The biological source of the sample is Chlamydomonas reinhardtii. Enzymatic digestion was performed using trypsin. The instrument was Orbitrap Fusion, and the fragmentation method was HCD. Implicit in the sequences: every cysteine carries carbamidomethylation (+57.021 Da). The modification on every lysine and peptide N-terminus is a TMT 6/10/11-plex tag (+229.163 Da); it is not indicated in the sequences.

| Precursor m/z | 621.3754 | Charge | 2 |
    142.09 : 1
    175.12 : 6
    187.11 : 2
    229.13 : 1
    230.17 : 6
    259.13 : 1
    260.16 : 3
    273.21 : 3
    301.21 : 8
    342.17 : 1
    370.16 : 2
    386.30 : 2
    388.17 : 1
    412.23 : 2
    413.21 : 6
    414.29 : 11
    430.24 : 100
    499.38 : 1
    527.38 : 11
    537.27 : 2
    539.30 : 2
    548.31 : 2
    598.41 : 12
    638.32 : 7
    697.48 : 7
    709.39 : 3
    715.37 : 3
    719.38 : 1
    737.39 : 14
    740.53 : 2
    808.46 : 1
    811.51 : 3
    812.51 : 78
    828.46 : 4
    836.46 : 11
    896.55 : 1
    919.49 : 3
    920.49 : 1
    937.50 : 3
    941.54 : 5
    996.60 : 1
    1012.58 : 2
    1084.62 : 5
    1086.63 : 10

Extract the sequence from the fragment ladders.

At charge 2+, a precursor m/z of 621.3754 gives a neutral mass of 1240.736 Da.

The y ions, taken from the C-terminus, build up from water plus a proton (19.018):
y1 175.12: +156.10 = R
y 430.24: +255.12 = a gap that this step does not resolve
y 715.37: +285.13 = a gap (could be E + R, or V + W, in either order)
y 828.46: +113.09 = L/I
y 941.54: +113.08 = L/I
Subtract the last y ion from the whole peptide (MH+): 300.20 = A with the terminal +229.16

b series, reading in from the N-terminus, initial value a proton (1.007):
b1 301.21: +300.20 = A with the terminal +229.16
b2 414.29: +113.08 = L/I
b3 527.38: +113.09 = L/I
b4 598.41: +71.03 = A
b5 697.48: +99.07 = V
b6 812.51: +115.03 = D
b8 996.60: +184.09 = a gap (could be P + S, in either order)
MH+ minus water minus the last b ion: 227.13 = a gap (could be A + R, or L/I + N, or Q + V, in either order)

Between the cleavages of b 996.60 and y 175.12, by the precursor mass: 71.03 = A

Combined: ALLAVD[gap 184.09]AR. These steps give only the mass of each gap. Leu and Ile weigh the same, so both are written L.

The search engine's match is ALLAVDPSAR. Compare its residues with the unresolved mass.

The gap of 184.09 is PS, calculated 184.085.
Its calculated mass is 1240.734 Da, and the precursor gives 1240.736.

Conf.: confident
Fragment annotation: 175.12 is y1 | 430.24 is y4 | 715.37 is y7 | 828.46 is y8 | 941.54 is y9 | 301.21 is b1 | 414.29 is b2 | 527.38 is b3 | 598.41 is b4 | 697.48 is b5 | 812.51 is b6 | 996.60 is b8 | 229.13 is y2-NH3 | 412.23 is y4-H2O | 413.21 is y4-NH3 | 273.21 is a1 | 386.30 is a2 | 499.38 is a3 | 230.17 is intact tag